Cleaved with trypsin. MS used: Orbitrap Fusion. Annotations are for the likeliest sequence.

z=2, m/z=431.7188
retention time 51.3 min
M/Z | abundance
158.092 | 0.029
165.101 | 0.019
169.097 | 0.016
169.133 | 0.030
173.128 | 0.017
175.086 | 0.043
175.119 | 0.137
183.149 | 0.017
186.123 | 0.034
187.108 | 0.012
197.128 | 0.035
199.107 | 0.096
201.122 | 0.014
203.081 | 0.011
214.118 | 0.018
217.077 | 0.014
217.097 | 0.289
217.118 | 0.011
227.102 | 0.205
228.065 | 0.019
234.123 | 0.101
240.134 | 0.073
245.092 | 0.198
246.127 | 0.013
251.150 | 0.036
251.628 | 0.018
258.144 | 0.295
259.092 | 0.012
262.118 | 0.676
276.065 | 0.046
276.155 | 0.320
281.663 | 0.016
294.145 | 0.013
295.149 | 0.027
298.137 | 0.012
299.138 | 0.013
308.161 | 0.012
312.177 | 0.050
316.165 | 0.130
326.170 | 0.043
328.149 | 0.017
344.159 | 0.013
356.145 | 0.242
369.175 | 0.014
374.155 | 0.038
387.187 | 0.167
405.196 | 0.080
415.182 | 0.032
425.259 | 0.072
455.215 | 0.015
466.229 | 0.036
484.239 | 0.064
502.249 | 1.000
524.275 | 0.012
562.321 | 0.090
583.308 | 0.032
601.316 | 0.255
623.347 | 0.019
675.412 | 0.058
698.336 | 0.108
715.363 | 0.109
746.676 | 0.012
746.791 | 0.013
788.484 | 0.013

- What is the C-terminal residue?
  Lysine (K)

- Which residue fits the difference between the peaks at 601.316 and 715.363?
  The match is asparagine (N): gap 114.047, residue mass 114.043.

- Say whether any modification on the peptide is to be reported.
  No, there is none to report.

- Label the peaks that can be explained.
  276.155 [y2], 405.196 [y3], 502.249 [y4], 251.628 [y4++], 601.316 [y5], 715.363 [y6], 262.118 [b2], 258.144 [y2-H2O], 387.187 [y3-H2O], 484.239 [y4-H2O], 583.308 [y5-H2O], 698.336 [y6-NH3], 245.092 [b2-NH3], 344.159 [b3-NH3], 234.123 [a2], 169.133 [VP-CO internal], 186.123 [NV-CO internal], 197.128 [VP internal], 199.107 [PE-CO internal], 214.118 [NV internal], 227.102 [PE internal], 259.092 [EE internal], 308.161 [VPE-H2O internal], 326.170 [VPE internal], 356.145 [PEE internal], 455.215 [VPEE internal]

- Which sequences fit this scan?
  FNVPEEK
Confidence in the match: firm
Next best: none close

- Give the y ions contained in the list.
  y2, y3, y4, y5 and y6.